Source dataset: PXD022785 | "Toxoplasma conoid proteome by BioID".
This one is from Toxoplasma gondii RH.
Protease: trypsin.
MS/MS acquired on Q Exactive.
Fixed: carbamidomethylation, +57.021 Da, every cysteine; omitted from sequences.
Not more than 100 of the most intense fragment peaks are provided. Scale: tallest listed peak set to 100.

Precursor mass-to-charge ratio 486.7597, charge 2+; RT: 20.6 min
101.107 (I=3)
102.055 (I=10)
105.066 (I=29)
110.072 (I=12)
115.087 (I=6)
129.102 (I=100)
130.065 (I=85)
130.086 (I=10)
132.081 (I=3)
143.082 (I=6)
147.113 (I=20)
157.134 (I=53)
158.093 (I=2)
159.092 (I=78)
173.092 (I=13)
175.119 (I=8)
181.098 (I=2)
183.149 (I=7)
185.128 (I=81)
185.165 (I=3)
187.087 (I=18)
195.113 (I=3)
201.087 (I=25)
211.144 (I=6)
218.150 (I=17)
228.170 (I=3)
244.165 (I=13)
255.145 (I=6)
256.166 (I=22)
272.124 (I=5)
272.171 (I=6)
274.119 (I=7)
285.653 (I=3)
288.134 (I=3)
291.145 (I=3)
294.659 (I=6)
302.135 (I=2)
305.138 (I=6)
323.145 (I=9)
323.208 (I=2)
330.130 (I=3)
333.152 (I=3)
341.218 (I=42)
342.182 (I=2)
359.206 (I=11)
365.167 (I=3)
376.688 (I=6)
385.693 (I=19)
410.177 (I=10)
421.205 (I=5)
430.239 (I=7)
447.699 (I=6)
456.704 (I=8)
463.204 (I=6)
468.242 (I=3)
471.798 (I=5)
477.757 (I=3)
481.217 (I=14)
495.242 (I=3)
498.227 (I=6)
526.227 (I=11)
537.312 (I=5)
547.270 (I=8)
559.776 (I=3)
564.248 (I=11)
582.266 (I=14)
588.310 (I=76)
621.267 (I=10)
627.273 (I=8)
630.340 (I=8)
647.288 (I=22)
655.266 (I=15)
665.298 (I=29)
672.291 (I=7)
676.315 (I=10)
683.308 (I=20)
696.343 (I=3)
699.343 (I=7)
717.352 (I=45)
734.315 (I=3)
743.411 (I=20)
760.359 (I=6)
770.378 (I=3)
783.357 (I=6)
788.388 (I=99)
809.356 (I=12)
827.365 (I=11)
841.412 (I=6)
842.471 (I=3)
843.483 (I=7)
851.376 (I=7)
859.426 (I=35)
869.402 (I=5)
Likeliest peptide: LAAETGASPR
Estimated probability: 99%
Other contenders: none close
PTMs: none | Molecular formula: C40H69N13O15 | Monoisotopic mass: 971.5036 Da | Backbone bonds with an ion: 8 of 9 | Order not fixed by the main ion series: T5-G6
What each peak is:
| m/z | ion |
|---|---|
| 102.06 | imm E |
| 157.13 | a2 |
| 158.09 | y1-NH3 |
| 175.12 | y1 |
| 185.13 | b2 |
| 228.17 | a3 |
| 255.15 | y2-NH3 |
| 256.17 | b3 |
| 272.12 | internal-AAE |
| 272.17 | y2 |
| 285.65 | y6-H2O^2 |
| 294.66 | y6^2 |
| 302.14 | internal-AET |
| 359.21 | y3 |
| 385.69 | y8-H2O^2 |
| 430.24 | y4 |
| 468.24 | b5-H2O |
| 477.76 | prec-H2O^2 |
| 588.31 | y6 |
| 699.34 | y7-H2O |
| 717.35 | y7 |
| 770.38 | y8-H2O |
| 788.39 | y8 |
| 841.41 | y9-H2O |
| 859.43 | y9 |